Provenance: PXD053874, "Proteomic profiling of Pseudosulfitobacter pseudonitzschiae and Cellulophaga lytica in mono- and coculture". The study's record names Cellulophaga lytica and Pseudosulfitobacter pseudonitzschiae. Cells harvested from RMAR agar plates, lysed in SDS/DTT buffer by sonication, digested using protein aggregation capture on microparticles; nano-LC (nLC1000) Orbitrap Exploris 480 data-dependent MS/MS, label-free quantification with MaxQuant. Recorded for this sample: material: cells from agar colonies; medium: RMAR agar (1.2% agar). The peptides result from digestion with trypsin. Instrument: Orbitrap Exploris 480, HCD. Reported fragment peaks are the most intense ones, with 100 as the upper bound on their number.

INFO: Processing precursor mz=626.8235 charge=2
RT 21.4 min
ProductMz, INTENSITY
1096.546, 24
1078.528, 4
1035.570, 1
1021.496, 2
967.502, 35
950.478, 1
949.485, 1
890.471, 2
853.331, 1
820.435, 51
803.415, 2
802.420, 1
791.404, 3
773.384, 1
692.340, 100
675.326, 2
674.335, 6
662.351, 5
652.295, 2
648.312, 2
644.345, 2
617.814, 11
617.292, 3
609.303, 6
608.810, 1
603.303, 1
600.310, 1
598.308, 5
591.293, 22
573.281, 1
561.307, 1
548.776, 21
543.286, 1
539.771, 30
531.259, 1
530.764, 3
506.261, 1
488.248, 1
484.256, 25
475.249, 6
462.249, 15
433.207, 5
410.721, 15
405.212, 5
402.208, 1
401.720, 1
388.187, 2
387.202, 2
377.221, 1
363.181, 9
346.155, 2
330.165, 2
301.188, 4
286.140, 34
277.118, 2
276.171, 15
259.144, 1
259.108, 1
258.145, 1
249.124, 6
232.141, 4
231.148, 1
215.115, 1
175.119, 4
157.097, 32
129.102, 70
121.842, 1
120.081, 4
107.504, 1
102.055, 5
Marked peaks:
y1	175.119
y2	232.141
y3	363.181
y4	462.249
y5	591.293
y6	692.340
y7	820.435
y7²⁺	410.721
y8	967.502
y8²⁺	484.256
y9	1096.546
y9²⁺	548.776
y10²⁺	598.308
b2	157.097
b3	286.140
b4	433.207
b5	561.307
b6	662.351
b9	1021.496
b10	1078.528
b10²⁺	539.771
y2-NH3	215.115
y3-NH3	346.155
y5-H2O	573.281
y6-H2O	674.335
y7-H2O	802.420
y7-NH3	803.415
y7-H2O²⁺	401.720
y7-NH3²⁺	402.208
y8-H2O	949.485
y8-NH3	950.478
y8-H2O²⁺	475.249
b6-H2O	644.345
b7-H2O	773.384
b10-H2O²⁺	530.764
a2	129.102
a3	258.145
a4	405.212
p-H2O²⁺	617.814
int(EF-CO)	249.124
int(EF-H2O)	259.108
int(FK)	276.171
int(EF)	277.118
int(TEV)	330.165
int(FKT)	377.221
int(EFKT)	506.261
imm E	102.055
imm F	120.081
Candidate sequences:
1) GVEFKTEVMGR	confident, 99%
PTMs: none
Molecular formula: C54H89N15O17S
Calculated monoisotopic mass: 1251.6282 Da
Matched intensity: 94%
Bond coverage: 10 of 10
Protein: Zinc-dependent metalloprotease (Celly_0681, F0RBB3)
Position in protein: 431-441
Neutral mass: 1251.632 Da
Residues whose order the peaks leave open: none